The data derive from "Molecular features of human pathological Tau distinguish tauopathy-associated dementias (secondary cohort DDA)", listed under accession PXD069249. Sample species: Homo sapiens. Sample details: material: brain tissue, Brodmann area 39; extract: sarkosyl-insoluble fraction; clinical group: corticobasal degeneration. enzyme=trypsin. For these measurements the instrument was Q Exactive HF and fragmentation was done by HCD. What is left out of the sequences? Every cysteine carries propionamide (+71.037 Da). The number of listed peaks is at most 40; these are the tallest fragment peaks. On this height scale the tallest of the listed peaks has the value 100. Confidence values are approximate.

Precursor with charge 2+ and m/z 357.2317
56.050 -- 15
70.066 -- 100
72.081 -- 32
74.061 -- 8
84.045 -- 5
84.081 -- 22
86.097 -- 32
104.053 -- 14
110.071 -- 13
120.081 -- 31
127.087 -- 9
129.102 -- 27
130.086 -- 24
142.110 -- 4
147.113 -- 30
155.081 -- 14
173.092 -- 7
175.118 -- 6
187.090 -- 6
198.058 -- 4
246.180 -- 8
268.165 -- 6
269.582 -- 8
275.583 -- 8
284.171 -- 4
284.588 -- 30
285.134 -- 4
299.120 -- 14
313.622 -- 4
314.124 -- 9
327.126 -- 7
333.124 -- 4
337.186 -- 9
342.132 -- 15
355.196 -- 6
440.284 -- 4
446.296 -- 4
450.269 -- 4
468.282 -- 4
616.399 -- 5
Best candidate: PGLSLVK [90%]
Chemical formula: C33H60N8O9
Monoisotopic mass: 712.4483 Da
Precursor mass error: +0.7 ppm
Explained intensity: 61%
Bonds covered: 6 of 6
Measured neutral mass: 712.449 Da
Peak annotations:
imm P 70.07
imm V 72.08
imm K-NH3 84.08
imm L/I 86.10
a2 127.09
y1-H2O 129.10
y1-NH3 130.09
y1 147.11
b2 155.08
y2 246.18
b3 268.17
b4-H2O 337.19
b4 355.20
a5 440.28
y4 446.30
b5-H2O 450.27
b5 468.28
y6 616.40